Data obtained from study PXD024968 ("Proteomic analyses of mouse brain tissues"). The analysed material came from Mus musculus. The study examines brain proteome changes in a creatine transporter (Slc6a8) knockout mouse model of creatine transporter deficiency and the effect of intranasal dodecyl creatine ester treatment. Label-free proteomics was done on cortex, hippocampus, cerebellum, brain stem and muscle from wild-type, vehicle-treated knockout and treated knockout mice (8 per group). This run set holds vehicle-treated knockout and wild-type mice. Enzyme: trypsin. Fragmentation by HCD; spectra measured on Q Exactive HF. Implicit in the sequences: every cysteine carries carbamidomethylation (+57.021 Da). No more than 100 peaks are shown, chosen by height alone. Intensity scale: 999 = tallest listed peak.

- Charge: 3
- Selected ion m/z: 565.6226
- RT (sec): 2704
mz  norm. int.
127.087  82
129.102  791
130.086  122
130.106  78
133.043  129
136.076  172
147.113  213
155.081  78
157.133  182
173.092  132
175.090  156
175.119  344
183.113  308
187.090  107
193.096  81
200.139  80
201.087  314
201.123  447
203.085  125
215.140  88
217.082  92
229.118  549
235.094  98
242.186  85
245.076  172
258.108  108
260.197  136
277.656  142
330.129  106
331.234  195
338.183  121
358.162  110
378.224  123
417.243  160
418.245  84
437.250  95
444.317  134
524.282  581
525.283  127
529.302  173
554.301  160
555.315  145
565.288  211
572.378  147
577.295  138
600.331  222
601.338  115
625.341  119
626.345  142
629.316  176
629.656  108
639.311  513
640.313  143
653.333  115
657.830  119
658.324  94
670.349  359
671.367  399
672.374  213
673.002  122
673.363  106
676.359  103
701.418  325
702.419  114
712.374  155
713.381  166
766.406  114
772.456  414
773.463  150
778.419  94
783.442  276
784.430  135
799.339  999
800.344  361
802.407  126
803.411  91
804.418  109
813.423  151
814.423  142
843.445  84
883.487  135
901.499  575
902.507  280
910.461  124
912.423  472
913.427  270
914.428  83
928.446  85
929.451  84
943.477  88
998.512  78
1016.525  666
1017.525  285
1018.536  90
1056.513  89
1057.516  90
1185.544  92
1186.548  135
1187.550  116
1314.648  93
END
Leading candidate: VKNAQEILCDSVYR, almost certain
Modified residues: only the fixed ones; Error: +0.1 ppm; Backbone bonds with an ion: 8 of 13; Neutral mass: 1693.846 Da; Order not fixed by the main ion series: V1-E6
Fragment matches: 133.04 immonium C(cam), 136.08 immonium Y, 175.12 y1, 338.18 y2, 437.25 y3, 524.28 y4, 525.28 y4 13C, 639.31 y5, 640.31 y5 13C, 670.35 b6, 766.41 b7-NH3, 783.44 b7, 799.34 y6, 800.34 y6 13C, 912.42 y7, 913.43 y7 13C, 914.43 y7 13C2
Apparently also in the isolation window: LDEAEQLALK/2 at m/z 565.31, with 147.11 y1, 229.12 b2, 260.20 y2, 331.23 y3, 358.16 b3, 444.32 y4, 572.38 y5, 701.42 y6, 772.46 y7, 901.50 y8, 1016.53 y9